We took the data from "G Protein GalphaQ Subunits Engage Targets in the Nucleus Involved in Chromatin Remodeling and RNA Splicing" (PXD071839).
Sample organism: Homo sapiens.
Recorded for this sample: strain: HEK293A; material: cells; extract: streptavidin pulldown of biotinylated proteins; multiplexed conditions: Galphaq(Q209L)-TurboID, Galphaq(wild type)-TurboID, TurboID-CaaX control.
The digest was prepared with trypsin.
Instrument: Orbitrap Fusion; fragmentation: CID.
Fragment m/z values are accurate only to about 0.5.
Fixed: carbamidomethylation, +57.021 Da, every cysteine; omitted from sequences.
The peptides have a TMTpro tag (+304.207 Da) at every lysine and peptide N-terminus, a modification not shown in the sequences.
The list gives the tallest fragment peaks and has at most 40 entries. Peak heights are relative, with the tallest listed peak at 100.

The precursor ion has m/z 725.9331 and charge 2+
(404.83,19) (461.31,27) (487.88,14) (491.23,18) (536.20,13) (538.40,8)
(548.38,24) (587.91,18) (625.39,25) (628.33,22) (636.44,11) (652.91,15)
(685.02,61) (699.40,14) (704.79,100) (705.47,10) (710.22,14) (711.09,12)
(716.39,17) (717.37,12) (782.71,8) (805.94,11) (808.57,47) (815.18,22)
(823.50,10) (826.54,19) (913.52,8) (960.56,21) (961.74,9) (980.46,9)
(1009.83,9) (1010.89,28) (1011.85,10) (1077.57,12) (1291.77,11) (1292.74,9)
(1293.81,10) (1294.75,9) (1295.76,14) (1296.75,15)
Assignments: 538.40 -> y2 +SK, 625.39 -> y3 +S, 823.50 -> y5 +VV, 960.56 -> y6 +H, 491.23 -> b1 +W, 628.33 -> b2 +H, 826.54 -> b4 +VV, 913.52 -> b5 +S, 808.57 -> b4-H2O, 699.40 -> a3, 961.74 -> y6 isotope
Peptide call: WHVVSSK
Probability: 90%
Could also be: none found
Modified residues: only the fixed ones
Elemental formula: C55[13C]14H109N13[15N]4O16
Theoretical neutral mass: 1449.8589 Da
Precursor mass error: -5.0 ppm
Share of listed intensity explained: 27%
Cleavages seen: 4 of 6
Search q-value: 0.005
Taxon: Homo sapiens
Neutral mass: 1449.852 Da